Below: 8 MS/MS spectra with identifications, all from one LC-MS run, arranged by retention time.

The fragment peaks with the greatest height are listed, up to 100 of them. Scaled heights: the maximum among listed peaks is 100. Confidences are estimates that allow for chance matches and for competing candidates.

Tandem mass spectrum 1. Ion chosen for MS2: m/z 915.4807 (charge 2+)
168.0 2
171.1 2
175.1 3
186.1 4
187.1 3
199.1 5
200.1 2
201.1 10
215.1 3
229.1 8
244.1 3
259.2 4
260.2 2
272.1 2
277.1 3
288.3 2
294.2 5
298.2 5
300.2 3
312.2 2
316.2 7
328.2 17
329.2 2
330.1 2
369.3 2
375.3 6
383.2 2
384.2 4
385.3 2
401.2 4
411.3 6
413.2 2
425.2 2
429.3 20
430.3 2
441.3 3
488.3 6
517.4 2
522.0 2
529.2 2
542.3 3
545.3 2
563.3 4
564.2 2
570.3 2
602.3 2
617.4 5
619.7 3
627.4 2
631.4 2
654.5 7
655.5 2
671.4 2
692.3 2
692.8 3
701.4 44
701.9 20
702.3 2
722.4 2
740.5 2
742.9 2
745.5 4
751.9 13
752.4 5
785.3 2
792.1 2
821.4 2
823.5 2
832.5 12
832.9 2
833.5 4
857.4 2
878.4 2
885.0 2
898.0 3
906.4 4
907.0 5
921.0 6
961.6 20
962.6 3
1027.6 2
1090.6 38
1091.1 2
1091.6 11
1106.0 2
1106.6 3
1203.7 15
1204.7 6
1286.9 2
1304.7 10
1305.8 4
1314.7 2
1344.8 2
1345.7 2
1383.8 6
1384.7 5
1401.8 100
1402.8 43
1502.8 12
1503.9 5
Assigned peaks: y12 (1401.8) | y12++ (701.4) | y12 isotope (1402.8) | y9 (1090.6) | b4 (429.3) | y8 (961.6) | b3 (328.2) | y10 (1203.7) | y13++ (751.9) | y7 (832.5) | y13 (1502.8) | y11 (1304.7) | a2 (201.1) | b2 (229.1) | y12-H2O (1383.8) | y3 (375.3) | y4 (488.3) | y10 isotope (1204.7) | b4-H2O (411.3) | y13 isotope (1503.9) | y5 (617.4) | y6 (745.5) | a4 (401.2) | y11 isotope (1305.8) | a3 (300.2) | y1 (175.1) | y8 isotope (962.6) | b4 isotope (430.3) | b7 (740.5) | y2 (288.3) | b6 (627.4) | b7-H2O (722.4)
Candidates:
* IDVTPTIEESQELSIR	very high, 99%

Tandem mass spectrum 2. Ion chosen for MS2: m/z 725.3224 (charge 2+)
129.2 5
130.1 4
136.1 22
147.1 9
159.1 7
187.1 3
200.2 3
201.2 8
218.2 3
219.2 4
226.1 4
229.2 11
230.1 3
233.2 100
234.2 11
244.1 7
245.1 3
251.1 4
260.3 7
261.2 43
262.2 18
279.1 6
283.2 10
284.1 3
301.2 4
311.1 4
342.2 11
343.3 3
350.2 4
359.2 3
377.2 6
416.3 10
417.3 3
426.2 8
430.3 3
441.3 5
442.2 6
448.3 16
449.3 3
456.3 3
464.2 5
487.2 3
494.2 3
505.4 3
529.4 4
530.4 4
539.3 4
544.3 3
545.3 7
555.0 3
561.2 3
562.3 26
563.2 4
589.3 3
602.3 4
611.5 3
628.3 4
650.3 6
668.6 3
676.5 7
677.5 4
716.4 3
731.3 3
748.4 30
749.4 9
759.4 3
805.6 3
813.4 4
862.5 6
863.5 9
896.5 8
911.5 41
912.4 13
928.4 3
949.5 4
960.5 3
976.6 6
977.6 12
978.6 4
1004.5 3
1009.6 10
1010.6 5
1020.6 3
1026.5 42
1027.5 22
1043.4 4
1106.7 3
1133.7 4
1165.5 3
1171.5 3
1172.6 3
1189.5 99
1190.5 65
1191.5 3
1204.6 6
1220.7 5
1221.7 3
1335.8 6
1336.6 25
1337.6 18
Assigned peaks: a2 (233.2) | y9 (1189.5) | y9 isotope (1190.5) | b2 (261.2) | y8 (1026.5) | y7 (911.5) | y6 (748.4) | y5 (562.3) | y10 (1336.6) | y8 isotope (1027.5) | imm. Y (136.1) | y10 isotope (1337.6) | y2 (262.2) | y4 (448.3) | y7 isotope (912.4) | y1 (147.1) | y6 isotope (749.4) | y5-NH3 (545.3) | imm. W (159.1) | y3 (377.2) | y1-H2O (129.2) | b4 (539.3) | y5 isotope (563.2) | y7++ (456.3) | y6-NH3 (731.3) | y9-NH3 (1172.6) | y4-H2O (430.3) | y5-H2O (544.3) | y4 isotope (449.3)
Candidates:
* IFYDYWNADDK	very high, 99%

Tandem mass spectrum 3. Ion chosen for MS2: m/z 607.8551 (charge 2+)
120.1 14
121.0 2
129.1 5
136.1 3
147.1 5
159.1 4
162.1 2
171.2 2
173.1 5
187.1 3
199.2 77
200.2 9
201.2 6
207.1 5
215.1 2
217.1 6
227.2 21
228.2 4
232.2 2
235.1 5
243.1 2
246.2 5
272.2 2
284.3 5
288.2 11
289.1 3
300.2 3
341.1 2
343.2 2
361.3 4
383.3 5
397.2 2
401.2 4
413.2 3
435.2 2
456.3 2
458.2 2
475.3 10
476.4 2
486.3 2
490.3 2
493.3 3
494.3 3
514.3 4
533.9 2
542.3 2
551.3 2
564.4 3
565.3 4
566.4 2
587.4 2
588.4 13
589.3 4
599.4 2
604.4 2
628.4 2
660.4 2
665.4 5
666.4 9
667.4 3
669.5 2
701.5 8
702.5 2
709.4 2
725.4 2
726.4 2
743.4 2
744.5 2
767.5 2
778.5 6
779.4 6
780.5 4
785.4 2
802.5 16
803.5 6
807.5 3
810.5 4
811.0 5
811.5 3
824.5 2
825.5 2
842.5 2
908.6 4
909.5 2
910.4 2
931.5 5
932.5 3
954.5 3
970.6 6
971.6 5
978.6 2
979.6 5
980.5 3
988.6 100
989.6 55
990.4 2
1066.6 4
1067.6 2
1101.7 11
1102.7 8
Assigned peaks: y9 (988.6) | a2 (199.2) | y9 isotope (989.6) | b2 (227.2) | y7 (802.5) | y5 (588.4) | y10 (1101.7) | y4 (475.3) | y6 (701.5) | y10 isotope (1102.7) | y9-H2O (970.6) | y7 isotope (803.5) | b3 (284.3) | y1 (147.1) | y2 (246.2) | y1-H2O (129.1) | y8 (931.5) | y3 (361.3) | y5 isotope (589.3) | b5 (514.3) | b4 (413.2) | y8 isotope (932.5) | y6 isotope (702.5) | y4 isotope (476.4)
Candidates:
* IIGETLLNDVK	very high, 99%

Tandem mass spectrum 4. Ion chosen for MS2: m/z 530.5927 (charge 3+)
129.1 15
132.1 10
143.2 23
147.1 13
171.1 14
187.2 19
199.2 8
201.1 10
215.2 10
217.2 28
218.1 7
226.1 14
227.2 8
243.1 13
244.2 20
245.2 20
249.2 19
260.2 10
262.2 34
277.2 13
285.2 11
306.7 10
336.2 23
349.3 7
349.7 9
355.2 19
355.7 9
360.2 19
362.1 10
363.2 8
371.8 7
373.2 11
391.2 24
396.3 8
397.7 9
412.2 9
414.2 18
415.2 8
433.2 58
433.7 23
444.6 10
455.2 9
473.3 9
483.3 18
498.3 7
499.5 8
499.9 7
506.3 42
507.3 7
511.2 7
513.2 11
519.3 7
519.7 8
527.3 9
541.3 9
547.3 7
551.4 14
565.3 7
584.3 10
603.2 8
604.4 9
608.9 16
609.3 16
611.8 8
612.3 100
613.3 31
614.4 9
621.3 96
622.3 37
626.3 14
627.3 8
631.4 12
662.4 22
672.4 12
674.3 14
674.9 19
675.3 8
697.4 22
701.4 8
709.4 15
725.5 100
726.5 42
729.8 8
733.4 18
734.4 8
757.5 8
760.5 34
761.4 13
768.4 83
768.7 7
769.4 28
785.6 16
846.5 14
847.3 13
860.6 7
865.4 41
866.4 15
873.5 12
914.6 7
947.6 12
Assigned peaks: b5 (612.3) | b6 (725.5) | y5 (621.3) | y6 (768.4) | y7++ (433.2) | b6 isotope (726.5) | y4 (506.3) | y7 (865.4) | y5 isotope (622.3) | y2 (262.2) | b5 isotope (613.3) | y3 (391.2) | b3 (336.2) | y2-H2O (244.2) | b4 (483.3) | y7 isotope (866.4) | y3-H2O (373.2) | a5 (584.3) | b5++ (306.7) | b2 (199.2) | y4 isotope (507.3)
Candidates:
* VVHFEIPFDDESR	very high, 99%

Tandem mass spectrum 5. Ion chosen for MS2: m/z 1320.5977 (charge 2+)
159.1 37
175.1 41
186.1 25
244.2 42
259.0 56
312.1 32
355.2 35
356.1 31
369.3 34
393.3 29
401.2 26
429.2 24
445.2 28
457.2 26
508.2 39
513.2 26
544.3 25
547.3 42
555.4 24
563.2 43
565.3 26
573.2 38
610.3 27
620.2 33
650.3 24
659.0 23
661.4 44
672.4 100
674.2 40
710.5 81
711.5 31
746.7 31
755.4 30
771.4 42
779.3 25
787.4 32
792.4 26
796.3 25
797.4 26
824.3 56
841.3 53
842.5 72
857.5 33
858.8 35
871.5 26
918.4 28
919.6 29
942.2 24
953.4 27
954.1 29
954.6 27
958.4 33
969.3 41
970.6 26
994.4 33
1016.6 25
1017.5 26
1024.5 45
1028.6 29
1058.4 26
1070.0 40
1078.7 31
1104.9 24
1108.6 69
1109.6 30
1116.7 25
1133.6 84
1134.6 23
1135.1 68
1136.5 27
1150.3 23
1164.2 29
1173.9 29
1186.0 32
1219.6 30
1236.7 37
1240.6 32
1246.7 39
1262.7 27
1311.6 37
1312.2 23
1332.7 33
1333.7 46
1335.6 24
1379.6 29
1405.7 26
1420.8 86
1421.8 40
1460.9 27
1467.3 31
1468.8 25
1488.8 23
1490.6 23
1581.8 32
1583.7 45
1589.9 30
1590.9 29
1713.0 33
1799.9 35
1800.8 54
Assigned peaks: y6 (672.4) | y13 (1420.8) | y10 (1133.6) | y8 (842.5) | b6-NH3 (824.3) | b6 (841.3) | y12 (1333.7) | y14 (1583.7) | y7 (771.4) | y2 (244.2) | y13 isotope (1421.8) | y11 (1246.7) | precursor-H2O++ (1311.6) | y16 (1799.9) | y15 (1713.0) | y9-NH3 (953.4) | y9 (970.6) | y14++ (792.4) | a5 (650.3) | y10 isotope (1134.6) | b12-NH3 (1490.6)
Candidates:
* WFDDNYSEYSSIYQAVGLEEPK	very high, 99%

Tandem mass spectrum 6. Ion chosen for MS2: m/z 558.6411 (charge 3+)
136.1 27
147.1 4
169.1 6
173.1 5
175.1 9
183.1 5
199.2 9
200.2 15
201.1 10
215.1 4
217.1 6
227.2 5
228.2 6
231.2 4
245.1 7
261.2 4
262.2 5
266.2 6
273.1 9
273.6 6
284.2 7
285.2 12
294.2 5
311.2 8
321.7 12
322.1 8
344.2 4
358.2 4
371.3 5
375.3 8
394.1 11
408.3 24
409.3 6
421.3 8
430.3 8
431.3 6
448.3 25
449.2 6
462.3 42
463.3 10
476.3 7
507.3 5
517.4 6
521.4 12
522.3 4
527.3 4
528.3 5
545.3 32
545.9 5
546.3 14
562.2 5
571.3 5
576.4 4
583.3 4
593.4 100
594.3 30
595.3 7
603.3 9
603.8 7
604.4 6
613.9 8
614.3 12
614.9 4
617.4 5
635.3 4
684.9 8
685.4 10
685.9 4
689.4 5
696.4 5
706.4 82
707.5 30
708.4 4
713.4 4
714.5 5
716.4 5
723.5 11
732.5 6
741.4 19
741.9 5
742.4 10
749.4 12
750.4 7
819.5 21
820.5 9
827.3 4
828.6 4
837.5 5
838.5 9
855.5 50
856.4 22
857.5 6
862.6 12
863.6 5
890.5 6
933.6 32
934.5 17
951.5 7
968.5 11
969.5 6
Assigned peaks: y5 (593.4) | y6 (706.4) | b8 (855.5) | y4 (462.3) | y8 (933.6) | b5 (545.3) | y6 isotope (707.5) | y5 isotope (594.3) | imm. Y (136.1) | b4 (448.3) | b8 isotope (856.4) | y7 (819.5) | b7 (741.4) | y8 isotope (934.5) | b3 (285.2) | b9 (968.5) | y4 isotope (463.3) | b8-NH3 (838.5) | y7 isotope (820.5) | y1 (175.1) | y3 (375.3) | y11++ (613.9) | b4-H2O (430.3) | y2-NH3 (245.1) | b9 isotope (969.5) | b4 isotope (449.2) | b2-NH3 (169.1) | y6-NH3 (689.4) | b5-NH3 (528.3) | y2 (262.2) | y3-NH3 (358.2) | y5-NH3 (576.4) | b5-H2O (527.3)
Candidates:
* QGVYPPVNILMSLSR	very high, 99%

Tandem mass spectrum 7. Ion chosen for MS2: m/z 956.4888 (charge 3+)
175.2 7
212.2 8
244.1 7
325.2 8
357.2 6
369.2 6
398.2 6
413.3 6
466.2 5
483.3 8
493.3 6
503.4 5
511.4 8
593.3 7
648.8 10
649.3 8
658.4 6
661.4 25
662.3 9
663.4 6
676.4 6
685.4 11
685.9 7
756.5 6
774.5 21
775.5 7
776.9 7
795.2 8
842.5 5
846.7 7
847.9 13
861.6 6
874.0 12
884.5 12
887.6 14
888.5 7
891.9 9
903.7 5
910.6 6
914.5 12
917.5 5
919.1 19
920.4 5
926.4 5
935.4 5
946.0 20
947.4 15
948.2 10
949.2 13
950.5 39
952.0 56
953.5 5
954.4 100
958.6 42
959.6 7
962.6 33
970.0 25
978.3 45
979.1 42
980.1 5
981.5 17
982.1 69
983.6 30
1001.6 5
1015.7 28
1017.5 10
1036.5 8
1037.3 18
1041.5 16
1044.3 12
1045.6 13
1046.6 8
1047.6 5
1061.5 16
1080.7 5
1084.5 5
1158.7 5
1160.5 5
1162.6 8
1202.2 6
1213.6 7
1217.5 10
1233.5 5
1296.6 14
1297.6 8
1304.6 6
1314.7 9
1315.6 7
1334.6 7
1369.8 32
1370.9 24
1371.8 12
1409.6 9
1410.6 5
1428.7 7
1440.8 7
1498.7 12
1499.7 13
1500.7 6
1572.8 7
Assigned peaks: b18-H2O++ (982.1) | y10 (958.6) | precursor-H2O+++ (950.5) | y14 (1369.8) | y7 (661.4) | y14 isotope (1370.9) | y8 (774.5) | y26+++ (919.1) | y9 (887.6) | b11-H2O (1296.6) | y11 (1045.6) | b13 isotope (1499.7) | y19-H2O++ (949.2) | b13 (1498.7) | y14++ (685.4) | y7 isotope (662.3) | b11 (1314.7) | b12-H2O (1409.6) | y11 isotope (1046.6) | b11-H2O isotope (1297.6) | y10 isotope (959.6) | b10 (1213.6) | y15 (1440.8) | y8 isotope (775.5) | b11 isotope (1315.6) | y9 isotope (888.5) | y1 (175.2) | b6++ (369.2) | y8-H2O (756.5) | y14-H2O++ (676.4) | y5 (503.4) | b12-H2O isotope (1410.6) | b8-H2O (935.4) | y12 (1158.7) | b8 (953.5) | b9 (1084.5)
Candidates:
* LEEHVESEMETIAPNLSAILGTTVGAR	very high, 99%

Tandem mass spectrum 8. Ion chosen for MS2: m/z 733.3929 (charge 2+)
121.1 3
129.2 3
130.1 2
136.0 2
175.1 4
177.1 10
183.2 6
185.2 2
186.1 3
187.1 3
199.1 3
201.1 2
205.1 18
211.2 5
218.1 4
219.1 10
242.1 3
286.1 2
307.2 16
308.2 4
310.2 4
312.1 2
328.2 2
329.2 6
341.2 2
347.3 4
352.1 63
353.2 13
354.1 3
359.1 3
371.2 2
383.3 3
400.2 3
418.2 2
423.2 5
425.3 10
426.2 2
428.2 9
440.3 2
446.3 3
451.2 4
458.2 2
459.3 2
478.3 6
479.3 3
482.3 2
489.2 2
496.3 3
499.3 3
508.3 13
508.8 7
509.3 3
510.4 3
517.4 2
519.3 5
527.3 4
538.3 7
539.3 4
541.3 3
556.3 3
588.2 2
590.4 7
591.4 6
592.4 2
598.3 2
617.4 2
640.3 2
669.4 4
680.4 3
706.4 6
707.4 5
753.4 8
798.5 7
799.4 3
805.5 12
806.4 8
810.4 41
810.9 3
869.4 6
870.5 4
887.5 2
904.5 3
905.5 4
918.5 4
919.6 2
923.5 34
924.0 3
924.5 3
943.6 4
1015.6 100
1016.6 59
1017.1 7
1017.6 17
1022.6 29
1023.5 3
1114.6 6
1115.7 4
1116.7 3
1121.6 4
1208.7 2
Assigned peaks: y9 (1015.6) | b3 (352.1) | y9 isotope (1016.6) | b2 (205.1) | y9++ (508.3) | b3 isotope (353.2) | y7 (805.5) | a2 (177.1) | y7 isotope (806.4) | y4 (478.3) | y10 (1114.6) | y6 (706.4) | y5 (591.4) | a4 (423.2) | b4 (451.2) | y8 (918.5) | y2 (218.1) | y3 (347.3) | y10 isotope (1115.7) | y1-H2O (129.2) | b2-H2O (187.1) | y4 isotope (479.3) | y5 isotope (592.4) | y2-NH3 (201.1) | y8 isotope (919.6)
Candidates:
* GFFVPIVDIMEAK	very high, 99%

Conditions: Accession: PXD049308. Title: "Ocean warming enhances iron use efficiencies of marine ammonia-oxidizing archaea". The sample is from Nitrosopumilus maritimus SCM1. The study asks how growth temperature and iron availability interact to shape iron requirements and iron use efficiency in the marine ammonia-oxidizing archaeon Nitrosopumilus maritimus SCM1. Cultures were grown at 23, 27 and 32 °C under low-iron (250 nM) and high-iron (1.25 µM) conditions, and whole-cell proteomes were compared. Mid-exponential cells; proteins extracted by modified bead-beating method, trypsin digested; LC-MS/MS on Dionex nanoLC coupled to Thermo Orbitrap Fusion. Conditions of this sample: strain: SCM1; material: whole cells; medium: trace metal clean medium with 1 mM ammonia. Digestion enzyme: trypsin. The experiment used Orbitrap Fusion as its mass spectrometer. Fragment masses are of low resolution, good to about 0.5 m/z.